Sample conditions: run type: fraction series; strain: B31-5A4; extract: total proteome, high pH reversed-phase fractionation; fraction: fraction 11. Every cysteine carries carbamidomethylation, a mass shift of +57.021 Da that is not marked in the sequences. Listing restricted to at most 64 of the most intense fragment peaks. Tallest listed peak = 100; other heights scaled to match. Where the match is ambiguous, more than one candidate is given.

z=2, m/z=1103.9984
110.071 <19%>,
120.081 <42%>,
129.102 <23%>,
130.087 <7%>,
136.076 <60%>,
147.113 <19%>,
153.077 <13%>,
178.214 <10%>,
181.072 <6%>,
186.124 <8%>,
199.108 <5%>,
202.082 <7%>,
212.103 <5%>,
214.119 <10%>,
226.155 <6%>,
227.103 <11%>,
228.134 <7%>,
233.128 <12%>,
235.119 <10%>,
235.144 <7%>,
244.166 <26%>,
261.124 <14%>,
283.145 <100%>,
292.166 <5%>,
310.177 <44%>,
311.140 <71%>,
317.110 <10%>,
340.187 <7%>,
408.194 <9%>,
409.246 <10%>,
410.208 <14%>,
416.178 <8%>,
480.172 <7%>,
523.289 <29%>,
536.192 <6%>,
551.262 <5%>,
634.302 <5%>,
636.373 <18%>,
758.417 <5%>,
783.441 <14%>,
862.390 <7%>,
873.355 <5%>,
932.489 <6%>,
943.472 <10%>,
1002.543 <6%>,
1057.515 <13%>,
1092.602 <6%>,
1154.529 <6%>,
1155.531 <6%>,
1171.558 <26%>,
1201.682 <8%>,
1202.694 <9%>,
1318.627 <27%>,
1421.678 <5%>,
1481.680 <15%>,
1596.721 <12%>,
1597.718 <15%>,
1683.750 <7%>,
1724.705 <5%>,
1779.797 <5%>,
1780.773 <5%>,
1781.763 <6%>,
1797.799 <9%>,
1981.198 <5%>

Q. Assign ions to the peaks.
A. 120.081 (F immonium); 129.102 (y1-H2O); 130.087 (y1-NH3); 136.076 (Y immonium); 147.113 (y1); 186.124 (internal VN-CO); 202.082 (internal NS); 214.119 (internal VN); 228.134 (internal IN); 283.145 (a2); 292.166 (y2-H2O); 310.177 (y2); 311.140 (b2); 317.110 (internal NSD); 409.246 (y3); 410.208 (b3); 416.178 (internal VNSD); 480.172 (internal NSDY); 523.289 (y4); 536.192 (internal FNNC); 636.373 (y5); 783.441 (y6); 943.472 (y7); 1057.515 (y8); 1154.529 (y9-NH3); 1155.531 (y9-NH3 isotope); 1171.558 (y9); 1318.627 (y10); 1481.680 (y11); 1596.721 (y12); 1597.718 (y12 isotope); 1683.750 (y13); 1779.797 (y14-H2O); 1780.773 (y14-H2O isotope); 1781.763 (y14-H2O 2nd isotope); 1797.799 (y14)

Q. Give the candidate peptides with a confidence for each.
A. FYVNSDYFNNCFINVYK [99%]

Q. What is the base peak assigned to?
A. m/z 283.145 is due to a2, that is, the first 2 residues (FY), charge 1+, minus CO.

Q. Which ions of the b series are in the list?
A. b2 and b3.